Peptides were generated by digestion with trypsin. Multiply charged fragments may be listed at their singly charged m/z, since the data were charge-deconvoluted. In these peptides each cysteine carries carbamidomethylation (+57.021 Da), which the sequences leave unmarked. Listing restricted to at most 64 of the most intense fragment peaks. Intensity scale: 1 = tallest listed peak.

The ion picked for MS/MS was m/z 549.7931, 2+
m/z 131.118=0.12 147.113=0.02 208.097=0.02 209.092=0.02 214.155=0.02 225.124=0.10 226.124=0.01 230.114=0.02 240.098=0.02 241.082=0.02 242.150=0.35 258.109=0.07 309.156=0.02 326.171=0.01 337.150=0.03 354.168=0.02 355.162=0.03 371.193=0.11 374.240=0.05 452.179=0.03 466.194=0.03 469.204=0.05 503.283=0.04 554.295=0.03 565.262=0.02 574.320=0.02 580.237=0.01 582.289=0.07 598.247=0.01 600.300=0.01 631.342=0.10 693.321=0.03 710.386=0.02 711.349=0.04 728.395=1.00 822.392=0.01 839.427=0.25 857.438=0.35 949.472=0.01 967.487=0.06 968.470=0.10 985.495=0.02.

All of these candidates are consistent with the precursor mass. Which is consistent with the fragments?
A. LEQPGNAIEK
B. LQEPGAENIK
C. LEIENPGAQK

B - LQEPGAENIK. Matched b and y ion counts: 6 for A, 10 for B and 2 for C.

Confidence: 0.99
Identified fragments: y1 = 147.113, a2 = 214.155, b2-NH3 = 225.124, int QE-CO = 230.114, int QE-H2O = 240.098, b2 = 242.150, int QE = 258.109, int QEP-H2O = 337.150, b3-NH3 = 354.168, int QEP = 355.162, b3 = 371.193, y3 = 374.240, int PGAEN = 469.204, y4 = 503.283, y5 = 574.320, int PGAENI = 582.289, y6 = 631.342, y7-H2O = 710.386, y7 = 728.395, y8-H2O = 839.427, y8 = 857.438, y9-H2O = 967.487, y9-NH3 = 968.470, y9 = 985.495